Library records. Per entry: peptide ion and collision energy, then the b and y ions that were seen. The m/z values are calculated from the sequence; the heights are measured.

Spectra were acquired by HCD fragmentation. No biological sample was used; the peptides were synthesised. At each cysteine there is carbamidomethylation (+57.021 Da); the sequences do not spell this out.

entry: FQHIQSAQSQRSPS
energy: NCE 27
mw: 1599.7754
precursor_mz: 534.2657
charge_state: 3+
mz_values: [106.050, 203.103, 276.134, 287.651, 290.135, 327.672, 331.167, 371.188, 395.196, 406.706, 413.193, 430.715, 446.236, 470.735, 474.231, 514.251, 526.277, 538.260, 574.294, 654.336, 656.331, 661.326, 663.331, 699.847, 727.361, 741.368, 789.385, 812.405, 860.422, 940.464, 947.454, 1027.496]
intensity_values: [0.3, 24.4, 5.5, 1.3, 5.0, 10.2, 11.6, 15.2, 12.2, 19.8, 17.7, 2.6, 17.6, 14.8, 2.4, 4.3, 12.1, 1.0, 27.2, 21.8, 10.4, 100.0, 8.5, 23.3, 1.7, 14.9, 44.9, 20.7, 3.5, 4.8, 4.4, 0.8]
annotation: ["y(1)", "y(2)", "b(2)", "y(5)++", "y(3)", "b(5)++", "y(6)++", "b(6)++", "y(7)++", "b(7)++", "b(3)", "y(8)++", "y(4)", "b(8)++", "y(9)++", "b(9)++", "b(4)", "y(10)++", "y(5)", "b(5)", "b(11)++", "y(6)", "y(12)++", "b(12)++", "y(13)++", "b(6)", "y(7)", "b(7)", "y(8)", "b(8)", "y(9)", "b(9)"]

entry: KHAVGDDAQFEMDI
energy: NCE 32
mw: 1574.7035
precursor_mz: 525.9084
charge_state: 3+
mz_values: [132.102, 247.129, 266.161, 337.198, 397.693, 436.267, 461.723, 535.257, 599.778, 608.315, 723.342, 794.379, 922.438, 1069.506, 1198.549]
intensity_values: [99.3, 84.5, 18.0, 7.5, 20.2, 22.0, 79.3, 49.0, 52.5, 8.0, 21.7, 38.4, 100.0, 23.7, 18.0]
annotation: ["y(1)", "y(2)", "b(2)", "b(3)", "b(8)++", "b(4)", "b(9)++", "b(10)++", "b(11)++", "b(6)", "b(7)", "b(8)", "b(9)", "b(10)", "b(11)"]

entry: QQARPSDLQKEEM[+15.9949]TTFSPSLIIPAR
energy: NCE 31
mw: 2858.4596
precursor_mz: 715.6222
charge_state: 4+
mz_values: [172.108, 175.119, 228.650, 257.124, 343.209, 433.777, 456.293, 477.293, 484.263, 512.762, 569.377, 641.331, 665.314, 668.347, 682.461, 705.852, 769.493, 779.370, 783.374, 829.894, 866.546, 880.418, 896.458, 953.578, 953.952, 997.468, 1024.517, 1089.510, 1100.646, 1146.052]
intensity_values: [6.3, 16.1, 3.5, 4.7, 88.2, 62.5, 90.6, 7.1, 8.0, 2.6, 100.0, 2.9, 6.7, 3.0, 37.7, 3.6, 50.3, 3.9, 11.1, 4.4, 74.9, 11.0, 7.9, 16.8, 7.7, 16.9, 10.2, 9.1, 11.4, 4.9]
annotation: ["y(3)++", "y(1)", "y(4)++", "b(2)", "y(3)", "y(8)++", "y(4)", "y(9)++", "b(4)", "b(9)++", "y(5)", "b(11)++", "b(17)+++", "b(6)", "y(6)", "b(12)++", "y(7)", "b(13)++", "b(7)", "b(14)++", "y(8)", "b(15)++", "b(8)", "y(9)", "b(16)++", "b(17)++", "b(9)", "b(19)++", "y(10)", "b(20)++"]

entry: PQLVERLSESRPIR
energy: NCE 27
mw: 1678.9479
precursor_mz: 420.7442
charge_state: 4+
mz_values: [175.119, 193.132, 226.119, 271.182, 288.203, 314.698, 339.203, 362.211, 371.888, 385.256, 414.902, 422.735, 432.574, 438.271, 447.925, 462.269, 479.277, 485.619, 502.619, 526.790, 528.306, 671.383]
intensity_values: [5.0, 0.4, 9.7, 0.6, 1.2, 40.1, 1.6, 0.7, 4.6, 5.9, 1.9, 4.0, 1.2, 0.8, 10.1, 0.8, 3.9, 66.0, 0.7, 1.5, 100.0, 0.9]
annotation: ["y(1)", "y(3)++", "b(2)", "y(4)++", "y(2)", "y(5)++", "b(3)", "b(6)++", "y(9)+++", "y(3)", "y(10)+++", "y(7)++", "b(11)+++", "b(4)", "y(11)+++", "b(8)++", "y(8)++", "y(12)+++", "b(13)+++", "b(9)++", "y(13)+++", "y(11)++"]

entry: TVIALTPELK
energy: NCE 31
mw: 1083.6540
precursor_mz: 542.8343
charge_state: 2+
mz_values: [147.113, 201.123, 260.197, 314.207, 350.716, 385.245, 389.239, 442.776, 486.292, 587.340, 700.424, 771.461, 884.545]
intensity_values: [7.6, 100.0, 9.3, 18.1, 1.3, 10.5, 1.7, 6.6, 49.7, 30.7, 40.8, 71.8, 91.4]
annotation: ["y(1)", "b(2)", "y(2)", "b(3)", "y(6)++", "b(4)", "y(3)", "y(8)++", "y(4)", "y(5)", "y(6)", "y(7)", "y(8)"]

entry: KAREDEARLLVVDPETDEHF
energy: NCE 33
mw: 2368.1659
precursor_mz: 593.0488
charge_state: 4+
mz_values: [166.086, 300.659, 303.145, 324.635, 356.240, 357.196, 365.180, 394.891, 427.914, 432.188, 437.682, 460.937, 478.749, 485.283, 495.196, 499.279, 531.630, 535.291, 547.215, 591.833, 600.310, 641.367, 648.262, 690.902, 729.353, 748.415, 777.305, 796.941, 861.463, 874.358, 969.500, 989.385]
intensity_values: [2.6, 0.9, 15.2, 1.4, 0.6, 0.6, 0.2, 5.1, 6.7, 8.1, 34.7, 1.2, 2.3, 0.4, 2.2, 12.8, 0.3, 2.6, 5.9, 24.2, 3.1, 58.3, 22.5, 21.7, 2.0, 100.0, 7.2, 2.2, 2.7, 12.1, 0.4, 1.5]
annotation: ["y(1)", "b(5)++", "y(2)", "y(5)++", "b(3)", "b(9)+++", "b(6)++", "b(10)+++", "b(11)+++", "y(3)", "y(7)++", "b(12)+++", "b(8)++", "b(4)", "y(8)++", "b(13)+++", "b(14)+++", "b(9)++", "y(4)", "b(10)++", "b(5)", "b(11)++", "y(5)", "b(12)++", "b(6)", "b(13)++", "y(6)", "b(14)++", "b(15)++", "y(7)", "b(17)++", "y(8)"]

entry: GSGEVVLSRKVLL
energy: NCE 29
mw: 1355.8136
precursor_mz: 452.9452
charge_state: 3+
mz_values: [132.102, 145.061, 202.082, 245.186, 331.125, 344.254, 358.245, 414.787, 430.193, 464.321, 472.349, 513.855, 556.825, 578.377, 606.887, 613.367, 628.450, 650.403, 715.482, 828.567, 927.635, 1026.703]
intensity_values: [10.7, 50.3, 1.5, 17.5, 3.3, 1.1, 4.1, 21.4, 0.9, 54.3, 1.6, 67.1, 0.5, 25.0, 100.0, 0.9, 2.7, 1.9, 17.4, 25.5, 14.2, 3.3]
annotation: ["y(1)", "b(2)", "b(3)", "y(2)", "b(4)", "y(3)", "y(6)++", "y(7)++", "b(5)", "y(8)++", "y(4)", "y(9)++", "b(11)++", "y(10)++", "y(11)++", "b(12)++", "y(5)", "y(12)++", "y(6)", "y(7)", "y(8)", "y(9)"]

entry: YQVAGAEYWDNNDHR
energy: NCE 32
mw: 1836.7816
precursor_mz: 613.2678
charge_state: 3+
mz_values: [175.119, 292.129, 312.178, 328.149, 385.662, 391.198, 427.205, 478.702, 541.248, 560.234, 590.293, 624.755, 655.291, 660.274, 688.784, 719.336, 724.303, 770.318, 773.837, 956.397, 1119.460, 1248.503, 1319.540, 1376.561, 1447.599]
intensity_values: [17.1, 100.0, 65.3, 1.2, 2.5, 13.9, 6.3, 9.8, 7.6, 17.9, 1.4, 9.7, 36.7, 9.1, 27.1, 1.6, 33.3, 70.3, 22.9, 72.5, 39.7, 14.8, 1.7, 7.7, 4.2]
annotation: ["y(1)", "b(2)", "y(2)", "y(5)++", "y(6)++", "b(3)", "y(3)", "y(7)++", "y(4)", "y(8)++", "b(6)", "y(9)++", "y(5)", "y(10)++", "y(11)++", "b(7)", "y(12)++", "y(6)", "y(13)++", "y(7)", "y(8)", "y(9)", "y(10)", "y(11)", "y(12)"]